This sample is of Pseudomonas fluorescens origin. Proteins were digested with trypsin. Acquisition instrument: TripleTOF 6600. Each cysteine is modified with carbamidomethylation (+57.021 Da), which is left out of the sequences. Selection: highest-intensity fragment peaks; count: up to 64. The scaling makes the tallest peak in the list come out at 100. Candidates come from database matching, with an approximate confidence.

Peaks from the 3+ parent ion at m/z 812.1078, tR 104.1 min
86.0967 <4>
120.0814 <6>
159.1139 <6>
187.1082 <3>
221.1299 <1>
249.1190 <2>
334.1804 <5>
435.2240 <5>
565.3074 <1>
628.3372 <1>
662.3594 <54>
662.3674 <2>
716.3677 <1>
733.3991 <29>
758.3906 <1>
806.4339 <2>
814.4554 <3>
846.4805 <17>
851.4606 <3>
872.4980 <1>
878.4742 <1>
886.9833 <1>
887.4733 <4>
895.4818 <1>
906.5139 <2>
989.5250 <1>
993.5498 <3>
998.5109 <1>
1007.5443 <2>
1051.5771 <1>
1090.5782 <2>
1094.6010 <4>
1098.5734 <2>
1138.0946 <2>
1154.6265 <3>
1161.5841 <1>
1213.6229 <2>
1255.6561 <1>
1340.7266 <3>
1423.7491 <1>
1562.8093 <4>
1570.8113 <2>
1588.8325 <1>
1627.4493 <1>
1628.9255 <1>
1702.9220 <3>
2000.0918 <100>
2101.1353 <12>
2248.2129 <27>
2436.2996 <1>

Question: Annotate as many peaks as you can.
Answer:
immonium L/I: 86.0967
immonium F: 120.0814
a2+: 159.1139
b2+: 187.1082
b3+: 334.1804
b4+: 435.2240
y5+: 565.3074
y6+: 662.3594
y7-NH3+: 716.3677
y7+: 733.3991
prec-NH3+++: 806.4339
y8+: 846.4805
b15++: 851.4606
b8+: 872.4980
b16-NH3++: 878.4742
b16++: 886.9833
y16++: 895.4818
y9+: 993.5498
y10+: 1094.6010
b12+: 1340.7266
b13-H2O+: 1423.7491
y14+: 1562.8093
b14-H2O+: 1570.8113
b14+: 1588.8325
y18+: 2000.0918
y19+: 2101.1353
y20+: 2248.2129

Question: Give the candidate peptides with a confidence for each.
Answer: SVFTPLARPELETFLAPYGLGR 99%